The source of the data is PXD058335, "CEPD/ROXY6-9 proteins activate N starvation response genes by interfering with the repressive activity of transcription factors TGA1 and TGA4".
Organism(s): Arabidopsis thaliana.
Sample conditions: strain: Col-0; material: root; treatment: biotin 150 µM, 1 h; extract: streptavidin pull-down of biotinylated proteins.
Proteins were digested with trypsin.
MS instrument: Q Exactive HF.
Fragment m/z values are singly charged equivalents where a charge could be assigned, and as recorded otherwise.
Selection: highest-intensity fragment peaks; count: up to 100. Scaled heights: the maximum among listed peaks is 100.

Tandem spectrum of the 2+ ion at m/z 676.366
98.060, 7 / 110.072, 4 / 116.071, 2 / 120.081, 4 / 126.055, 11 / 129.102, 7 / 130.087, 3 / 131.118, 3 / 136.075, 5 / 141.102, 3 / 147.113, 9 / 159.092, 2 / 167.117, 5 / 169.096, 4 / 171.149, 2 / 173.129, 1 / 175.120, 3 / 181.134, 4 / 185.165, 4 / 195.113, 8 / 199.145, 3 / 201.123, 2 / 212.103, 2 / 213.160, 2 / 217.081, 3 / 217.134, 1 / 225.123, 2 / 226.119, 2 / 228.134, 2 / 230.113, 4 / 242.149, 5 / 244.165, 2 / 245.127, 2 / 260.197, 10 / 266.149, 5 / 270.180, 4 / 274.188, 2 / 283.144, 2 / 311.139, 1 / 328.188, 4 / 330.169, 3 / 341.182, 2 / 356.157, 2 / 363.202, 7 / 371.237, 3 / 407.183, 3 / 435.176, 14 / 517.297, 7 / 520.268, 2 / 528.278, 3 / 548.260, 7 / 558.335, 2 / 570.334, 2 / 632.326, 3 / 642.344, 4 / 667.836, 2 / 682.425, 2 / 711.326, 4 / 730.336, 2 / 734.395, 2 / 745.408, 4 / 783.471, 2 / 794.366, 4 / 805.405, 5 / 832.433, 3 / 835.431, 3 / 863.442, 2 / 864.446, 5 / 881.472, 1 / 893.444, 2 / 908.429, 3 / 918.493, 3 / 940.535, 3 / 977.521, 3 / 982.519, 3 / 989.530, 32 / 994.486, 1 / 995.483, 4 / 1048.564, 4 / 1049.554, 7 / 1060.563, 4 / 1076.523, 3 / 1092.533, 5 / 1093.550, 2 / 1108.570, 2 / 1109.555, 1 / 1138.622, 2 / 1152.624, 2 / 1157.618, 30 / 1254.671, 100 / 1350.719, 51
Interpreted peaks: 147.113 y_1 +K, 260.197 y_2 +L, 517.297 y_5 +GAE, 632.326 y_6 +D, 745.408 y_7 +I, 989.530 y_9 +PF, 1060.563 y_10 +A, 1157.618 y_11 +P, 1254.671 y_12 +P, 195.113 b_2 +PP, 363.202 b_4 +PA, 835.431 b_8, 1092.533 b_11 +GAE, 129.102 y_1-H2O, 130.087 y_1-NH3, 167.117 a_2, 141.102 internal-PA-CO, 169.096 internal-PA, 217.134 internal-PF-CO, 245.127 internal-PF, 266.149 internal-PPA, 120.081 immonium F
ID: PPPAPFIDGAELK
Posterior probability: 99%
Molecular formula: C64H98N14O18; Explained intensity: 49%; Backbone bonds with an ion: 9 of 12; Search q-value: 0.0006; Precursor neutral mass: 1350.717 Da; Cleavage: one end was not made by the enzyme